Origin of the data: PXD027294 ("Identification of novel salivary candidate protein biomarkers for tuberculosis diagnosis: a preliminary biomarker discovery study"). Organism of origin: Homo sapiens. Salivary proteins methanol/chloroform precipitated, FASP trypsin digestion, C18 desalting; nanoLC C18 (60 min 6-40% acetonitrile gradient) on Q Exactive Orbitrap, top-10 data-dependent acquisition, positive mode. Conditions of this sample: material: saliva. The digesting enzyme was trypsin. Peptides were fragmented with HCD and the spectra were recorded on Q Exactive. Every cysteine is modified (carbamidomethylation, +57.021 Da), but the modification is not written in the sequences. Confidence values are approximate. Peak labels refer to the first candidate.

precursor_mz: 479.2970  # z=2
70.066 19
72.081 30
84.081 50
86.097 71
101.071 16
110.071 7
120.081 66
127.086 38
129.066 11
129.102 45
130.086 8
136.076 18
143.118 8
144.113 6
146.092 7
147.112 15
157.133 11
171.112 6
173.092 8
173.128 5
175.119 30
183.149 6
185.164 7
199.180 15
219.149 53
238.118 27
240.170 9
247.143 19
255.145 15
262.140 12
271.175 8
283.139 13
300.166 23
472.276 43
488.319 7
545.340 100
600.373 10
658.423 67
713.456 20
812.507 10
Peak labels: imm(K-NH3) (84.081) | imm(L/I) (86.097) | a(2) (101.071) | b(2) (129.066) | y(1) (175.119) | b(5)++ (271.175) | b(3)-NH3 (283.139) | b(3) (300.166) | y(4) (545.340) | y(5) (658.423)
Proposed sequence: GAK[+43.0058]IKELR (fairly confident, 90%)
Formula: C41H76N14O12
Matched intensity: 41%
Bonds covered: 5 of 7
From protein: Heterogeneous nuclear ribonucleoprotein K (HNRNPK, P61978)
Residues: 164-171
Measured neutral mass: 956.579 Da
Residues the ladder does not order: G1-A2, E6-L7